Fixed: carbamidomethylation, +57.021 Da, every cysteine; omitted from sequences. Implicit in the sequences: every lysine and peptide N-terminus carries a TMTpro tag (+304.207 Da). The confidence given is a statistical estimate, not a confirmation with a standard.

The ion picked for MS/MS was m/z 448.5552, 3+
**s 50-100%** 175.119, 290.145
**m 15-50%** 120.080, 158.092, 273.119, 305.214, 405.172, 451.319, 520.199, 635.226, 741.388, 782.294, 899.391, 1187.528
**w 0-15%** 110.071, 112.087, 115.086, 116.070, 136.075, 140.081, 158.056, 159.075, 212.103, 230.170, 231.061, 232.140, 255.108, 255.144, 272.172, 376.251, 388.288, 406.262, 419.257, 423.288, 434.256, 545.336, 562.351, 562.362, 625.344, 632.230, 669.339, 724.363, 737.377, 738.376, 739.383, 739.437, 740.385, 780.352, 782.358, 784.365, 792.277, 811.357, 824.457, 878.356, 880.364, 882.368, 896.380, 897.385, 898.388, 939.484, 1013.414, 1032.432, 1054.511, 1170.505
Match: TRFDDDDR
Reliability: 0.99
Molecular formula: C49[13C]7H87N15[15N]2O21; Theoretical neutral mass: 1342.6438 Da; Error: -0.0 ppm; Explained intensity: 52%; Cleavages seen: 7 of 7; Source protein: Lupus La protein homolog (Ssb, P32067); Taxon: Mus musculus; Stretches of unproven order: none
Fragment assignments:
  175.119 y1
  290.145 y2
  405.172 y3
  520.199 y4
  635.226 y5
  782.294 y6
  406.262 b1
  562.362 b2
  824.457 b4
  939.484 b5
  1054.511 b6
  158.092 y1-NH3
  273.119 y2-NH3
  545.336 b2-NH3
  231.061 int(DD)
  112.087 imm. R-NH3
  120.080 imm. F
  305.214 cleaved tag

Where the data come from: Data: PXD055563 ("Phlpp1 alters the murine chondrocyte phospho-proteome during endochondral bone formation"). Sampled organism(s): Mus musculus. Sample details: material: chondrocytes; extract: total protein (unenriched); fraction: 12. Proteins were subjected to digestion with trypsin. Data were collected on Orbitrap Fusion Lumos.